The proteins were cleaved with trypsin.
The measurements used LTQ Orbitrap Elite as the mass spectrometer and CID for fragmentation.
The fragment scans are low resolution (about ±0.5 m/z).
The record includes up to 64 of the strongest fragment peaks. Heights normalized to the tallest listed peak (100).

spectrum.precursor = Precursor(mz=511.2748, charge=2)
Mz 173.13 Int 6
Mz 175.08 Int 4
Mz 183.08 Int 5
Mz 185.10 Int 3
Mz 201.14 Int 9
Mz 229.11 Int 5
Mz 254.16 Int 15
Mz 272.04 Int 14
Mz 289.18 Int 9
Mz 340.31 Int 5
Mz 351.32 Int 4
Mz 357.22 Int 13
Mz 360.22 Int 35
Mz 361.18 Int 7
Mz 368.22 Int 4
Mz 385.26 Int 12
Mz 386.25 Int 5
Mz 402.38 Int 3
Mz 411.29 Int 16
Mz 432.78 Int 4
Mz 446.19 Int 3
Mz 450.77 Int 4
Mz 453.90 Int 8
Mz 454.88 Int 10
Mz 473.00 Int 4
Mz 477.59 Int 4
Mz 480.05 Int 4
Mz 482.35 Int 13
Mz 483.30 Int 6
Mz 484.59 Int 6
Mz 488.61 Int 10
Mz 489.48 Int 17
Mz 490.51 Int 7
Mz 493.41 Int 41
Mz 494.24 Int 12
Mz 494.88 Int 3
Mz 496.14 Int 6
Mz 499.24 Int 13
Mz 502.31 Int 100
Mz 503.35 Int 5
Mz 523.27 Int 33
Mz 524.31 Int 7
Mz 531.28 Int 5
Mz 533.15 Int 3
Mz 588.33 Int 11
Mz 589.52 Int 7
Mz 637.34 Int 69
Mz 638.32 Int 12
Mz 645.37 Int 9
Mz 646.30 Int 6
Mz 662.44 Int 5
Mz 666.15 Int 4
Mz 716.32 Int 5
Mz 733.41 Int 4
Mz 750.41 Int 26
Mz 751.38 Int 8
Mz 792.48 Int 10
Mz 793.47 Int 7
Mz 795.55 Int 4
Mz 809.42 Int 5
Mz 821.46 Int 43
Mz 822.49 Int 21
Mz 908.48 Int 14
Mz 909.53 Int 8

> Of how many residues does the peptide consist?
It contains 9 residues.

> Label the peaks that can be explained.
173.13 (a2); 175.08 (y1); 183.08 (b2-H2O); 201.14 (b2); 254.16 (b3-H2O); 272.04 (b3); 289.18 (y2); 360.22 (y3); 361.18 (y3 iso1); 385.26 (b4); 411.29 (y7^2); 454.88 (y8^2); 482.35 (b5-NH3); 499.24 (b5); 502.31 (parent-H2O^2); 523.27 (y4); 524.31 (y4 iso1); 637.34 (y5); 638.32 (y5 iso1); 645.37 (b6-NH3); 662.44 (b6); 716.32 (b7-NH3); 750.41 (y6); 751.38 (y6 iso1); 821.46 (y7); 822.49 (y7 iso1); 908.48 (y8); 909.53 (y8 iso1)

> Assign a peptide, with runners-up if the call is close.
LSALNYANR [very high]

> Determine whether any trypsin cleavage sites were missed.
No.

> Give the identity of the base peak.
mz=502.31; ion=parent-H2O^2; description=the whole peptide after loss of water

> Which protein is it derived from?
Probable lipid II flippase MurJ (murJ_2, A0AB74R5B1), residues 259 to 267; number of other genes with the same peptide: 3.

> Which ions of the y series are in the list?
y1, y2, y3, y4, y5, y6, y7 and y8.